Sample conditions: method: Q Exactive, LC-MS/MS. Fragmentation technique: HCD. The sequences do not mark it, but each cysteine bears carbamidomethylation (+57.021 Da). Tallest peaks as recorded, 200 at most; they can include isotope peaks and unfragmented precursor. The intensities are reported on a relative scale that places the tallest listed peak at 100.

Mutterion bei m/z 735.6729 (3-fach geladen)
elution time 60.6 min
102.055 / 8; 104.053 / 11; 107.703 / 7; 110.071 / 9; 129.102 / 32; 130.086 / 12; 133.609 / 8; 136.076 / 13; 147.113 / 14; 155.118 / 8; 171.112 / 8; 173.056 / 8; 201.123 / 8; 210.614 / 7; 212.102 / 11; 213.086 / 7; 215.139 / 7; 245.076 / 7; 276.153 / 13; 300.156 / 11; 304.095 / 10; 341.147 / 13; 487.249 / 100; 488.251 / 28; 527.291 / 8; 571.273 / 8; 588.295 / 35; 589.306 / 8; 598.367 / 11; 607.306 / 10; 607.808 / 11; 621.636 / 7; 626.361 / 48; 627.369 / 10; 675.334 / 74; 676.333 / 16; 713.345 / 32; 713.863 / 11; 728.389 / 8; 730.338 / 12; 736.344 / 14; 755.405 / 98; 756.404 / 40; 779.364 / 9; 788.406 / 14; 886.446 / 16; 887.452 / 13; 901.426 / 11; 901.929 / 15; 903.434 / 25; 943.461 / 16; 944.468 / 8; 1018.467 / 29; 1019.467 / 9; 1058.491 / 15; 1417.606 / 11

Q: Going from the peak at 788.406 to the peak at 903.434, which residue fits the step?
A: The gap is 115.028, which matches aspartate (D), residue mass 115.027.

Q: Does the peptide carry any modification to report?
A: Negative.

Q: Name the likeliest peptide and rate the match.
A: {"LREAGVEMGDEDDLSTPNEK": "confident, 99%"}

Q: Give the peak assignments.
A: 487.249 (y4+), 755.405 (b7+), 675.334 (y6+), 626.361 (b6+), 756.404 (b7+ isotope), 588.295 (y5+), 129.102 (y1-H2O+), 1018.467 (y9+), 488.251 (y4+ isotope), 903.434 (y8+), 943.461 (b9+), 886.446 (b8+), 676.333 (y6+ isotope), 1058.491 (b10+), 788.406 (y7+), 147.113 (y1+), 887.452 (b8+ isotope), 341.147 (PNE internal), 276.153 (y2+), 130.086 (y1-NH3+), 1417.606 (b13+), 598.367 (a6+), 212.102 (PN internal), 104.053 (immonium M), 627.369 (b6+ isotope), 304.095 (MGD internal), 1019.467 (y9+ isotope), 944.468 (b9+ isotope), 173.056 (GD internal), 102.055 (immonium E), 571.273 (y5-NH3+), 201.123 (LS internal), 527.291 (b5+), 245.076 (DE internal)

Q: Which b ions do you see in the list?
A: b5, b6, b7, b8, b9, b10 and b13.

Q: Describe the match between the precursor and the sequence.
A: Computed m/z 735.6707, giving +3.0 ppm error.

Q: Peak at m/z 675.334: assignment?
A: m/z 675.334: y6+, the last 6 residues (STPNEK), charge 1+.